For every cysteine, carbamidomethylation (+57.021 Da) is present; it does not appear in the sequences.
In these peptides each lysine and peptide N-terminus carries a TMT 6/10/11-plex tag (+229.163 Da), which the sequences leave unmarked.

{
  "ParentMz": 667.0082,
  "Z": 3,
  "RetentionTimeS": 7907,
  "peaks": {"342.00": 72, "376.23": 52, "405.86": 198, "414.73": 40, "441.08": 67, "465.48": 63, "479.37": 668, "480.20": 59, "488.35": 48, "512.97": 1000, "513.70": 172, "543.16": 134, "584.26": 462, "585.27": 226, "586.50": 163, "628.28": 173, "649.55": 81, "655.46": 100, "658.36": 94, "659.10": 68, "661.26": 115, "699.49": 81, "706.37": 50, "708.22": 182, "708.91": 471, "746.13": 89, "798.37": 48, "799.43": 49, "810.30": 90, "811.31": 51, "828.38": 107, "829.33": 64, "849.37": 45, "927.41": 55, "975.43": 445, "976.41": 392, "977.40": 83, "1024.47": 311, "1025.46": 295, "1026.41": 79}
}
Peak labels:
* 584.26 = y5
* 798.37 = y7
* 927.41 = y8
* 1024.47 = y9
* 512.97 = y9^2+
* 828.38 = b6
* 975.43 = b7
* 659.10 = b10^2+
* 708.22 = b11^2+
* 810.30 = b6-H2O
* 699.49 = b11-H2O^2+
* 628.28 = y11-NH3^2+ or y11-H2O^2+
* 661.26 = precursor-H2O^3+
* 585.27 = y5 isotope
* 811.31 = b6-H2O isotope
* 829.33 = b6 isotope
ID: DMGPPTFPEDVPALQR, probability 0.90
Mods: only the fixed ones
Molecular formula: C86[13C]4H140N21[15N]O27S
Monoisotopic mass: 1998.0084 Da
Error: -2.8 ppm
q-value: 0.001
Organism: Homo sapiens
Order taken from the database: D1-T6, P12-R16

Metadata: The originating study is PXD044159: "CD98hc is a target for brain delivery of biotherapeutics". The sample was sourced from Homo sapiens. Protease for the digest: trypsin. Acquisition details: instrument Orbitrap Fusion, fragmentation CID. Fragment tolerance: 0.5 m/z.